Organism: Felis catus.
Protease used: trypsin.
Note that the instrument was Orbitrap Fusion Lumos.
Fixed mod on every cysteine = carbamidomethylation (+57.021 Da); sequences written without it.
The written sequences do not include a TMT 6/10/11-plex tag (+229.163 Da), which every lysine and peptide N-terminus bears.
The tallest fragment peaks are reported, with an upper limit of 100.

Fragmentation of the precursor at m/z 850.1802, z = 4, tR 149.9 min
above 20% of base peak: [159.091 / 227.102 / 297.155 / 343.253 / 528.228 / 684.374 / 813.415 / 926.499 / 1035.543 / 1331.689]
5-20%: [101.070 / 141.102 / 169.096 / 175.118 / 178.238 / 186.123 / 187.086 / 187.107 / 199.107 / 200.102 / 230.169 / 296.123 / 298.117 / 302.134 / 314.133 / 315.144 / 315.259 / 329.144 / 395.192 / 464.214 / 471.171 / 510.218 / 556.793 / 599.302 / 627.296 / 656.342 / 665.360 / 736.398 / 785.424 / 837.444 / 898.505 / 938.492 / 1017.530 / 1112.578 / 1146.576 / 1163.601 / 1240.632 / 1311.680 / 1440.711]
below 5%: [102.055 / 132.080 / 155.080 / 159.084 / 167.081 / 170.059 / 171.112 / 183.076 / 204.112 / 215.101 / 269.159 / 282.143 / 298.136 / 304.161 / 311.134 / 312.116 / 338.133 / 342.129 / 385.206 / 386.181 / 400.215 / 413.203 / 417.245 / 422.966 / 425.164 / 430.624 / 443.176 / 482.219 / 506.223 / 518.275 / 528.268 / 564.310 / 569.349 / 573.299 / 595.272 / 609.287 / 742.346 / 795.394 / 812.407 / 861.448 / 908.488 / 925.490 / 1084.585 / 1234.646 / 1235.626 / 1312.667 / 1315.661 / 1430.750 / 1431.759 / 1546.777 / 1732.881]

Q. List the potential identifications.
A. IPEDEIWQAEPESVDVPAQPTTATFLER
ID confidence: 0.99
Next best: none found

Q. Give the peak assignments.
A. y1 at 175.118, y2 at 304.161, y3 at 417.245, y4 at 564.310, y5 at 665.360, y6 at 736.398, y7 at 837.444, y8 at 938.492, y9 at 1035.543, y9++ at 518.275, y10 at 1163.601, y11 at 1234.646, y12 at 1331.689, y13 at 1430.750, b1 at 343.253, b3 at 569.349, b4 at 684.374, b5 at 813.415, b6 at 926.499, b7 at 1112.578, b8 at 1240.632, b9 at 1311.680, b10 at 1440.711, y3-NH3 at 400.215, y9-H2O at 1017.530, y10-NH3 at 1146.576, y10-H2O++ at 573.299, b6-H2O at 908.488, a1 at 315.259, a5 at 785.424, a6 at 898.505, a7 at 1084.585, internal-PA-CO at 141.102, internal-PA at 169.096, internal-PT-CO at 171.112, internal-SV at 187.107, internal-PT at 199.107, internal-QA at 200.102, internal-VD at 215.101, internal-PE at 227.102, internal-PES-H2O at 296.123, internal-PAQ at 297.155, internal-AEP at 298.136, internal-SVD at 302.134, internal-QAE-H2O at 311.134, internal-PES at 314.133, internal-WQ at 315.144, internal-QAE at 329.144, internal-PED at 342.129, internal-WQA at 386.181, internal-PESV at 413.203, internal-EPES at 443.176, internal-PEDE at 471.171, internal-PESVD at 528.228, internal-PESVDV at 627.296, immonium Q at 101.070, immonium E at 102.055, immonium W at 159.091, whole tag at 230.169, y13 iso1 at 1431.759

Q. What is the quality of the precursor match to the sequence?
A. The m/z calculates to 850.1805, so the error is -0.3 ppm.

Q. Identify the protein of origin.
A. Amine oxidase (MAOB, A0ABI7VS46), residues 459 to 486.

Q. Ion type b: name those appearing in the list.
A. b1, b3, b4, b5, b6, b7, b8, b9 and b10.

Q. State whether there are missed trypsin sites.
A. No.